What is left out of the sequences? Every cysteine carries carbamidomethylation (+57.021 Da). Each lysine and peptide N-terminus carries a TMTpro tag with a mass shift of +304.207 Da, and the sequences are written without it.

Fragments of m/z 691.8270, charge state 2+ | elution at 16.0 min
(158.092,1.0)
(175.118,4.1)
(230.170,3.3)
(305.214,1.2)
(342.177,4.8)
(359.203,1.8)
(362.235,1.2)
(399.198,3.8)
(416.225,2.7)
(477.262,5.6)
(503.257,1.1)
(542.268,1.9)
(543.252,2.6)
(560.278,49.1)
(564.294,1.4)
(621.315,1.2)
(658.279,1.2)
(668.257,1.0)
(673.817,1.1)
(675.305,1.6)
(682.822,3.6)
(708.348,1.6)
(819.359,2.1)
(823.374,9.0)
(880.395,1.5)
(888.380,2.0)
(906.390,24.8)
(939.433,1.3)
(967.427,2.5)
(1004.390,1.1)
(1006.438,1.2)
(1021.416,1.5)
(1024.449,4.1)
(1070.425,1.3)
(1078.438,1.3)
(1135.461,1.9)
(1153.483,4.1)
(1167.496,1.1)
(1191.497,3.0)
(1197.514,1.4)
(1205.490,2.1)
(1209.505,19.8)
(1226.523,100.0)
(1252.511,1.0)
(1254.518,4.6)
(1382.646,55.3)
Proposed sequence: GDSGSDGSGPSR, probability 99%
Modified residues: only the fixed ones | Theoretical neutral mass: 1381.6394 Da | Precursor error: +0.0 ppm | Intensity explained: 57% | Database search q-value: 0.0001 | Protein match: Ubiquitin carboxyl-terminal hydrolase 24 (Usp24, B1AY13) | Species: Mus musculus
Assigned peaks: 175.118 (y1); 359.203 (y3); 416.225 (y4); 503.257 (y5); 560.278 (y6); 675.305 (y7); 819.359 (y9); 906.390 (y10); 1021.416 (y11); 362.235 (b1); 477.262 (b2); 564.294 (b3); 621.315 (b4); 708.348 (b5); 823.374 (b6); 880.395 (b7); 967.427 (b8); 1024.449 (b9); 158.092 (y1-NH3); 342.177 (y3-NH3); 399.198 (y4-NH3); 542.268 (y6-H2O); 543.252 (y6-NH3); 658.279 (y7-NH3); 888.380 (y10-H2O); 1004.390 (y11-NH3); 1006.438 (b9-H2O); 939.433 (a8); 682.822 (precursor-H2O(2+)); 1382.646 (precursor); 305.214 (whole tag)

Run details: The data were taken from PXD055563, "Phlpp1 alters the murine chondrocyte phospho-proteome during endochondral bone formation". The biological material was derived from Mus musculus. Proteins were proteolysed with trypsin. Run on Orbitrap Fusion Lumos.